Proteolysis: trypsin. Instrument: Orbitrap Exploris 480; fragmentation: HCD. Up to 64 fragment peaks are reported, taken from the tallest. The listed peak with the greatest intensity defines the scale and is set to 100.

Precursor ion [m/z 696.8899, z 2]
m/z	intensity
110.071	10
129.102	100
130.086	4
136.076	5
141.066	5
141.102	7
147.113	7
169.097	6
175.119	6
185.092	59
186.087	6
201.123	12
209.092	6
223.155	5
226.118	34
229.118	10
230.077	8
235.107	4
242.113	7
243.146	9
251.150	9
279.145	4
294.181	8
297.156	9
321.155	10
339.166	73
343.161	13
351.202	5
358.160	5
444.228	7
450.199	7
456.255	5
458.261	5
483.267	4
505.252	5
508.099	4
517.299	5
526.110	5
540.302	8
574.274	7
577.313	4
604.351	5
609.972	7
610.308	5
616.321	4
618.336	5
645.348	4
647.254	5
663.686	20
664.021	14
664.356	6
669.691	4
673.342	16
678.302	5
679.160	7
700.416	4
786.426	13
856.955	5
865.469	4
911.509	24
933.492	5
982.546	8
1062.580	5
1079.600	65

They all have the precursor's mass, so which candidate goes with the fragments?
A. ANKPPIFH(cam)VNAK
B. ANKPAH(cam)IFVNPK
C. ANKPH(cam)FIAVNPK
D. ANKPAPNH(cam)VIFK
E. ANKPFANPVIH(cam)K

Answer: D (ANKPAPNH(cam)VIFK).

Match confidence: 85%
Assignments: 147.113 is y1 +K | 294.181 is y2 +F | 700.416 is y5 +H(cam)VI | 911.509 is y7 +PN | 456.255 is y7 2+ | 982.546 is y8 +A | 1079.600 is y9 +P | 540.302 is y9 2+ | 604.351 is y10 2+ +K | 186.087 is b2 +AN | 444.228 is b8 2+ | 129.102 is y1-H2O | 130.086 is y1-NH3 | 483.267 is y8-NH3 2+ | 1062.580 is y9-NH3 | 297.156 is b3-NH3 | 505.252 is PNH(cam)V internal | 574.274 is PAPNH(cam) internal | 618.336 is PNH(cam)VI internal | 673.342 is PAPNH(cam)V internal | 110.071 is imm(H)